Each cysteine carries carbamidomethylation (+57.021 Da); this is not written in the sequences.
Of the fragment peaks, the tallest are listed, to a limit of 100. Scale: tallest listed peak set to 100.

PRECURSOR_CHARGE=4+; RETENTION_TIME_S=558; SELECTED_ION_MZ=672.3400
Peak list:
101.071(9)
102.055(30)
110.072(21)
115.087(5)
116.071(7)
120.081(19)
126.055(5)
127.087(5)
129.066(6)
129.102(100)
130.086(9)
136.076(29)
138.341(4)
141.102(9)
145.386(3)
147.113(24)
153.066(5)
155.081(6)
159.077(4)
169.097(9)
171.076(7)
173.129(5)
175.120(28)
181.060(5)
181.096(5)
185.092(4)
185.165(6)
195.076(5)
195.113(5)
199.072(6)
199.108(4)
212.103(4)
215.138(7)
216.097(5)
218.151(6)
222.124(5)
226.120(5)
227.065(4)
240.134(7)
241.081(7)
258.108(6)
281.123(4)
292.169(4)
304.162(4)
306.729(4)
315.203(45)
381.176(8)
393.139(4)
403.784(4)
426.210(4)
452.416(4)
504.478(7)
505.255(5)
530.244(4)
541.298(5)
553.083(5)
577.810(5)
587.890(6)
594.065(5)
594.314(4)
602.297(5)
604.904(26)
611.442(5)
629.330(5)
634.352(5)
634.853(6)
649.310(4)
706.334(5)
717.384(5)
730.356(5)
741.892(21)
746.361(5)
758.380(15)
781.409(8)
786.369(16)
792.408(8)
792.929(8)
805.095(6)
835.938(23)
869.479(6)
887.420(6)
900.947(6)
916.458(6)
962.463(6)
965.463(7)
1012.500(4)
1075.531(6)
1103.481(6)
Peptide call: TKRNEEEESTSQIERPLSQEPAK
ID confidence: 0.99
Competing matches: none
Modified residues: none
Formula: C110H184N34O44
Calculated monoisotopic mass: 2685.3206 Da
Error: +3.8 ppm
Intensity explained: 41%
Source protein: RNA-binding protein 34 (RBM34, P42696)
Protein's organism: Homo sapiens
Stretches of unproven order: T1-E5, S11-Q12, E14-R15, P16-E20
Peak assignments:
imm Q: 101.071
imm E: 102.055
y1-H2O: 129.102
y1-NH3: 130.086
y1: 147.113
y2: 218.151
y3: 315.203
y10++: 577.810
b5: 629.330
y11++: 634.352
y11++ isotope: 634.853
y13++: 741.892
b6: 758.380
y14++: 792.408
y15++: 835.938
y8: 869.479
b7: 887.420
b9: 1103.481

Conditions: Material from Homo sapiens was analysed. The sample: strain: primary human umbilical vein endothelial cells (HUVEC); material: cells; extract: nuclear protein fraction; treatment: untreated control; method: Q Exactive, data-dependent label-free. Proteins were digested with trypsin. Fragmentation method: HCD.